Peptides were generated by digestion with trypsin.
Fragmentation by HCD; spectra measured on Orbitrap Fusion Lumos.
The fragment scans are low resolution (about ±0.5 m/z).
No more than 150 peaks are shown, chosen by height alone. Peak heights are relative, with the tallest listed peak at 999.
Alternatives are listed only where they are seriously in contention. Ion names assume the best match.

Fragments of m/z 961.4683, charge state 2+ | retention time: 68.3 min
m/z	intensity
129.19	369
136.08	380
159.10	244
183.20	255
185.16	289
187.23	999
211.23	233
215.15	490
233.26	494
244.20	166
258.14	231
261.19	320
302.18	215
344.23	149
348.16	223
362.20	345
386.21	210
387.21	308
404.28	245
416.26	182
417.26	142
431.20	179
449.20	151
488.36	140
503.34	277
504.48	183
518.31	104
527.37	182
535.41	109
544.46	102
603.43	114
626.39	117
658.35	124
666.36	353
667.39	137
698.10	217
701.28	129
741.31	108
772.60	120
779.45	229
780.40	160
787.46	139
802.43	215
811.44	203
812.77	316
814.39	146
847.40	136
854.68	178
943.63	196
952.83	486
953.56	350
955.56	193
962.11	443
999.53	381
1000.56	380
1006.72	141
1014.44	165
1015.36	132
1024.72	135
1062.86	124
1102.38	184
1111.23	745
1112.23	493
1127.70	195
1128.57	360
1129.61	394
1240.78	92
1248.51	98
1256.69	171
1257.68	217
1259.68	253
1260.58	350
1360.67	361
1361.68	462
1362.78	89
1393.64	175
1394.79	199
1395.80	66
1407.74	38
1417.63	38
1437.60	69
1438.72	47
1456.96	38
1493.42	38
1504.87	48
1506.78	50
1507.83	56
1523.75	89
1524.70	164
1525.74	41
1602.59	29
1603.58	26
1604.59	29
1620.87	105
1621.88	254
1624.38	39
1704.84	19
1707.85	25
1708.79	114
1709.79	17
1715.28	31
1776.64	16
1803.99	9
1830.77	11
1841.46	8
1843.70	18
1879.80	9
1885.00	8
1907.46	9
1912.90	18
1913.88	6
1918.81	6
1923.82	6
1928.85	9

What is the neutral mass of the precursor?
Multiplying (m/z − 1.00728) by 2 gives a neutral mass of 1920.922 Da.

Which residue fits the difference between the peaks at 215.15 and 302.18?
Gap of 87.03 observed, consistent with residue mass 87.03 for serine (S).

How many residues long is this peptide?
16 residues.

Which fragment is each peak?
m/z 404.28: y3
m/z 503.34: y4
m/z 666.36: y5
m/z 779.45: y6
m/z 999.53: y8
m/z 1128.57: y9
m/z 1259.68: y10
m/z 1360.67: y11
m/z 1523.75: y12
m/z 1620.87: y13
m/z 1707.85: y14
m/z 854.68: y14^2
m/z 215.15: b2
m/z 302.18: b3
m/z 1256.69: b11
m/z 129.19: y1-H2O
m/z 258.14: y2-H2O
m/z 386.21: y3-H2O
m/z 387.21: y3-NH3
m/z 1506.78: y12-NH3
m/z 187.23: a2
m/z 952.83: parent-H2O^2
m/z 136.08: immonium Y
m/z 667.39: y5 iso1
m/z 1507.83: y12-NH3 iso1

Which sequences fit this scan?
TISPYTMEGYLYVQEK (confident, 99%)

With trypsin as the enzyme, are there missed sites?
No missed cleavages.

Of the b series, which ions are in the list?
b2, b3 and b11.

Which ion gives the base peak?
At m/z 187.23: a2, corresponding to the first 2 residues (TI), charge 1+, minus CO.

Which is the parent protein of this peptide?
Rho GTPase-activating protein 26 (Arhgap26, Q6ZQ82), residues 262 to 277.